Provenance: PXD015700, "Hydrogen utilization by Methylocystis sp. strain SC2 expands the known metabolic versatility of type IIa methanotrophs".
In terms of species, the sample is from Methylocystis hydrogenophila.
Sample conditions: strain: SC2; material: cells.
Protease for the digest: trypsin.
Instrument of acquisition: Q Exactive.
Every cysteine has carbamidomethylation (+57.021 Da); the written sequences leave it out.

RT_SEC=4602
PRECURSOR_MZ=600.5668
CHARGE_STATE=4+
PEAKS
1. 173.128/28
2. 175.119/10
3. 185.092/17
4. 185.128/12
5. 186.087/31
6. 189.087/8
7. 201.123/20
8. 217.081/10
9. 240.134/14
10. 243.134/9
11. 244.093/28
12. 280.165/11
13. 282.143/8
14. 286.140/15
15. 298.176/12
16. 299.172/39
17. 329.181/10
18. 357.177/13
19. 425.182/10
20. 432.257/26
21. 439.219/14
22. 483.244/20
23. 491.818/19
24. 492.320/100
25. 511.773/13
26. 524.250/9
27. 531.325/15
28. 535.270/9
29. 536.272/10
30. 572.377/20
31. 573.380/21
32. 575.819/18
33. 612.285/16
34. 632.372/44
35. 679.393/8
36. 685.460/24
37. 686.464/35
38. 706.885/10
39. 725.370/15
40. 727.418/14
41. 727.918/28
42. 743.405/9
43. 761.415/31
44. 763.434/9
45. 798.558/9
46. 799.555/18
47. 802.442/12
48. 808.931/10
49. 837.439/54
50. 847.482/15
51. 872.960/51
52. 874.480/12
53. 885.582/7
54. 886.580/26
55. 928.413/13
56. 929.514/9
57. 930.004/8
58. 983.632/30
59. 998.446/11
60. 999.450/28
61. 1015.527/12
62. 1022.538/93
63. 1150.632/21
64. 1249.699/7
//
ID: NALAGDLAGGFYVKPTVLEGHNR
Confidence in the match: confident
Mods: none | Chemical formula: C107H167N31O32 | Monoisotopic mass: 2398.2393 Da | Bonds covered: 14 of 22 | Protein: Aldehyde dehydrogenase (F7D13_06010, A0ABX6EFS4) | Residues the ladder does not order: N1-A2, G5-L7, G10-F11, P15-V17, G20-N22
Peak assignments:
175.119 → y1
186.087 → b2
244.093 → internal AGD
280.165 → internal PTV-H2O
282.143 → b3-NH3
286.140 → internal GDL
298.176 → internal PTV
299.172 → b3
357.177 → internal LAGD
425.182 → internal GGFY
483.244 → y4
511.773 → y9++
524.250 → b6-H2O
575.819 → y10++
612.285 → y5
706.885 → y12++
725.370 → y6
808.931 → y14++
837.439 → y15++
872.960 → y16++
1015.527 → y19++
1022.538 → y9
1150.632 → y10
1249.699 → y11